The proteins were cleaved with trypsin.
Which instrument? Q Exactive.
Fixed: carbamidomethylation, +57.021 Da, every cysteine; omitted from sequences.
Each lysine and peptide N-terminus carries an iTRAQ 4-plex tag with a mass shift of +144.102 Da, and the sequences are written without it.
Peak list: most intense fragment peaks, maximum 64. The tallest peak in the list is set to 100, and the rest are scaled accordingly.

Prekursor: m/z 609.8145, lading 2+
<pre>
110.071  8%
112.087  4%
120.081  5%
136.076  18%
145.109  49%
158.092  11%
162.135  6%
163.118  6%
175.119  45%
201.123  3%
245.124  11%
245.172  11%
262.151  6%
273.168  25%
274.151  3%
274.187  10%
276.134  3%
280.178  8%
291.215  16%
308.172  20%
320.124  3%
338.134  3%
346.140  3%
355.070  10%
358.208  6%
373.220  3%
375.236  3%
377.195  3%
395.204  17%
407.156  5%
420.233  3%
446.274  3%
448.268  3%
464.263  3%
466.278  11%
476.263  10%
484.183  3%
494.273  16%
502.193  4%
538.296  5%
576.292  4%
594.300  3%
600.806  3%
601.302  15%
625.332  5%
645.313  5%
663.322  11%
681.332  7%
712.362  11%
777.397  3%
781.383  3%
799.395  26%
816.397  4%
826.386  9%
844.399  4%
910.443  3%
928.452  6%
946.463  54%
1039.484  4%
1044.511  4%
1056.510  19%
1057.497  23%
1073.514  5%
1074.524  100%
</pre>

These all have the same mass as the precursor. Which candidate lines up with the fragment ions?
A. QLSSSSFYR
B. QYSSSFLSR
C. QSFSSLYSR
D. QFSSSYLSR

QFSSSYLSR, labeled D.

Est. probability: 99%
What each peak is:
mz,ion
175.119,y1+
262.151,y2+
375.236,y3+
538.296,y4+
625.332,y5+
712.362,y6+
799.395,y7+
946.463,y8+
273.168,b1+
420.233,b2+
594.300,b4+
681.332,b5+
844.399,b6+
1044.511,b8+
158.092,y1-NH3+
245.124,y2-NH3+
358.208,y3-NH3+
781.383,y7-H2O+
928.452,y8-H2O+
576.292,b4-H2O+
663.322,b5-H2O+
826.386,b6-H2O+
245.172,a1+
816.397,a6+
600.806,prec-H2O++
601.302,prec-NH3++
201.123,internal LS
320.124,internal SSY-H2O
338.134,internal SSY
112.087,Imm-R-NH3
120.081,Imm-F
136.076,Imm-Y
145.109,whole tag